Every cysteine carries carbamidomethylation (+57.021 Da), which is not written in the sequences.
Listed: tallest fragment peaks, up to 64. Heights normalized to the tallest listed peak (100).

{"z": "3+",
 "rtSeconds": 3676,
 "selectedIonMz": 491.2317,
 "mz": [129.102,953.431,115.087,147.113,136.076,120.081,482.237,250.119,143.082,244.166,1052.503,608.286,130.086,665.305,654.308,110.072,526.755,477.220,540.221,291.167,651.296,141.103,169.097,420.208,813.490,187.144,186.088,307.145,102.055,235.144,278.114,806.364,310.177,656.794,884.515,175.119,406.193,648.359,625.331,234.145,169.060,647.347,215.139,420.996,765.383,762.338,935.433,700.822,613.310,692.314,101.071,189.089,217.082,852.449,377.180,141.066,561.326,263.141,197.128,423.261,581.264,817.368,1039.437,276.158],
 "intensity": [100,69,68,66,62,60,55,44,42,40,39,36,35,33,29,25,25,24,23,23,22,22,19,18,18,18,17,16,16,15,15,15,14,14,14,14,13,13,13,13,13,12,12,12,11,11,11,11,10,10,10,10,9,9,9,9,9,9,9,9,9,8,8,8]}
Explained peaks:
102.055  imm E
115.087  a2+
120.081  imm F
129.102  y1-H2O+
130.086  y1-NH3+
136.076  imm Y
143.082  b2+
147.113  y1+
186.088  internal AN
234.145  y2+
235.144  internal YV-CO
250.119  internal NY-CO
263.141  internal YV
278.114  internal NY
291.167  y3+
377.180  internal NYV
406.193  y4+
477.220  y8++
526.755  y9++
608.286  y10++
656.794  y11-NH3++
665.305  y11++
692.314  y12-NH3++
700.822  y12++
806.364  y7+
953.431  y8+
1052.503  y9+
Possible identities:
1. AANYVFERDDGSK	almost certain, 99%
Modifications: none
Molecular formula: C63H94N18O23
Precursor error: -0.4 ppm
Share of listed intensity explained: 61%
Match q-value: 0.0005
Protein's organism: Saccharomyces cerevisiae
Observed mass: 1470.673 Da
Order not fixed by the main ion series: E7-D9

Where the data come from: The biological material was derived from Saccharomyces cerevisiae. Conditions of this sample: material: mitochondria. Digested with trypsin. Spectra were acquired on Orbitrap Exploris 480.